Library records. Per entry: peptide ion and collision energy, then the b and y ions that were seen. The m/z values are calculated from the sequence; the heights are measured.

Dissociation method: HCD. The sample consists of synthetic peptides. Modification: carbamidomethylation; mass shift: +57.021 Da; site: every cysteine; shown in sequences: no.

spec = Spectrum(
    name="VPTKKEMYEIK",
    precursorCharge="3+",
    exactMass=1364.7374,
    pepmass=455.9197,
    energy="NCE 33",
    productMz=[633.8417,260.1969,585.3154,147.1128,940.4808,534.7916,812.3859,552.3028,683.3433,197.1284,1068.5758,389.2395,1169.6234,470.7440],
    i=[1000,690,655,644,402,287,287,172,161,103,103,80,69,57],
    assignment=["y10^2+","y2","y9^2+","y1","y7","y8^2+","y6","y4","y5","b2","y8","y3","y9","y7^2+"]
)

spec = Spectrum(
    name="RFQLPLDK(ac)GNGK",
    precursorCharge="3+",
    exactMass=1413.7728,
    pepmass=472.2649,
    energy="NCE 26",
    productMz=[545.3195,432.2354,660.3311,435.7452,870.4832,773.4152,375.1987,321.6897,273.1634,216.6213,304.1768,755.4563,330.6692,147.1128,204.1343,318.1772,492.2797],
    i=[1000,520,460,420,310,170,140,90,70,50,50,40,30,20,20,20,10],
    assignment=["b4","b3","y6","b7^2+","b7","y7","y4","b5^2+","b4^2+","b3^2+","b2","b6","y6^2+","y1","y2","y3","y9^2+"]
)

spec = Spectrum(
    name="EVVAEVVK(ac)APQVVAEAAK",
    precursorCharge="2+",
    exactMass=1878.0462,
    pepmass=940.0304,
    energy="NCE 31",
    productMz=[912.5149,983.5520,1153.6576,1252.7260,528.2664,229.1183,399.2238,627.3348,1351.7944,328.1867,489.2667,588.3351,1480.8369,726.4033,1551.8740,147.1128,218.1499,289.1870,418.2296,896.5088],
    i=[1000,690,530,490,370,270,250,240,240,190,150,130,120,80,60,20,20,20,20,20],
    assignment=["y9","y10","y11","y12","b5","b2","b4","b6","y13","b3","y5","y6","y14","b7","y15","y1","y2","y3","y4","b8"]
)

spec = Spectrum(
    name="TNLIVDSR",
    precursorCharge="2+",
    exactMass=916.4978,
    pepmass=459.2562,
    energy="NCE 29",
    productMz=[216.0979,476.2463,262.1510,589.3304,702.4145,329.1819,377.1779,816.4574,175.1190,442.2660],
    i=[1000,910,850,830,660,380,150,40,30,30],
    assignment=["b2","y4","y2","y5","y6","b3","y3","y7","y1","b4"]
)

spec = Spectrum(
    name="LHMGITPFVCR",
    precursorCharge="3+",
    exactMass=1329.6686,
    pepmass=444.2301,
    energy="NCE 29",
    productMz=[678.3392,581.2864,434.2180,339.6732,251.1503,552.2963,439.2122,335.1496,382.1907,653.3439,175.1190,327.1756,217.6126,390.1971,779.3868,897.4651],
    i=[1000,920,760,610,390,380,340,230,170,170,140,90,30,20,20,20],
    assignment=["y5","y4","y3","y5^2+","b2","b5","b4","y2","b3","b6","y1","b6^2+","y3^2+","y6^2+","y6","b8"]
)

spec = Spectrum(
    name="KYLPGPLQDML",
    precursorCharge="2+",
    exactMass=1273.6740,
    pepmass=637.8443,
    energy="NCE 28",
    productMz=[870.4390,405.2496,1012.5462,132.1019,263.1424,897.5193,1143.5867,572.2970,769.4607,502.3024,506.7767,559.3239,716.3647,292.1656,773.3862,983.5230,506.2279,328.6920,378.1693,449.2633,656.3766],
    i=[1000,970,470,200,160,160,150,130,130,120,120,100,90,80,60,60,50,30,30,30,20],
    assignment=["y8","b3","b9","y1","y2","b8","b10","b10^2+","b7","b4","b9^2+","b5","y6","b2","y7","y9","y4","b6^2+","y3","b8^2+","b6"]
)

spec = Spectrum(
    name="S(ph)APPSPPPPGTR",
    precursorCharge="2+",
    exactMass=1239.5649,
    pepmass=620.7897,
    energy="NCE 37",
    productMz=[905.4839,721.3992,361.2032,501.7720,624.3464,808.4312,527.2936,175.1190,312.6768,453.2456,430.2408,336.0955,404.7192],
    i=[1000,640,440,440,260,170,130,80,70,70,30,20,20],
    assignment=["y9","y7","y7^2+","y10^2+","y6","y8","y5","y1","y6^2+","y9^2+","y4","b3","y8^2+"]
)

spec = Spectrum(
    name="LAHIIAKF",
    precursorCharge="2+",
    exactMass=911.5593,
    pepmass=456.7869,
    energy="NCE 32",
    productMz=[322.1874,435.2714,166.0863,364.7263,365.2183,548.3555,294.1812,478.3024,591.3865,400.2449,619.3926,728.4454,185.1284,799.4825],
    i=[1000,690,570,430,290,240,230,200,190,180,170,100,70,50],
    assignment=["b3","b4","y1","y6^2+","y3","b5","y2","y4","y5","y7^2+","b6","y6","b2","y7"]
)

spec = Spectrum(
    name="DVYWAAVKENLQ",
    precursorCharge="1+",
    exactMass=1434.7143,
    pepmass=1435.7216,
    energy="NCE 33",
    productMz=[631.3409,378.1660,706.3195,635.2824,564.2453,730.4094,805.3879,215.1026,801.4465,1062.5255,147.0764,260.1605,872.4836,1176.5684,374.2034,503.2460],
    i=[1000,860,850,790,440,270,210,190,190,170,130,90,90,70,60,50],
    assignment=["y5","b3","b6","b5","b4","y6","b7","b2","y7","b9","y1","y2","y8","b10","y3","y4"]
)